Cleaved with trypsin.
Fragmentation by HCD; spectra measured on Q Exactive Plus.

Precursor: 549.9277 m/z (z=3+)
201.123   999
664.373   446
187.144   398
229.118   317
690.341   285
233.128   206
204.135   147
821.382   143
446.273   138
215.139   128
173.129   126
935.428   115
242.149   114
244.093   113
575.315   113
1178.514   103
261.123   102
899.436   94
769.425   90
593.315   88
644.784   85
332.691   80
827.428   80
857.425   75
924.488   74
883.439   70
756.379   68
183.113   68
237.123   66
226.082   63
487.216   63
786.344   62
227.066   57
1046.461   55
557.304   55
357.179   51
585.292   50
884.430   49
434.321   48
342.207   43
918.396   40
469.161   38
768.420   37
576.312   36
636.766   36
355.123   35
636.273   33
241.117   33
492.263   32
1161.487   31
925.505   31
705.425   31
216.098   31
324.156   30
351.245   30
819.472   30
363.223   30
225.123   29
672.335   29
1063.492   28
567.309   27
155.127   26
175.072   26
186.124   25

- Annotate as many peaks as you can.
  186.124 is y2-H2O | 201.123 is a2 | 204.135 is y2 | 216.098 is QD-CO internal | 229.118 is b2 | 242.149 is IQ internal | 244.093 is QD internal | 357.179 is IQD internal | 446.273 is y3 | 487.216 is DEK[GG] internal | 557.304 is y4-H2O | 575.315 is y4 | 585.292 is b5 | 644.784 is y10-H2O²⁺ | 672.335 is y5-H2O | 690.341 is y5 | 821.382 is y6 | 918.396 is y7-NH3 | 935.428 is y7 | 1046.461 is y8-NH3 | 1063.492 is y8 | 1161.487 is y9-NH3 | 1178.514 is y9

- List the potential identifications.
  1) DLIQDQNMDEK[GG]GK	99%

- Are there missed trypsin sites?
  None.

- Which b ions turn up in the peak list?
  b2 and b5.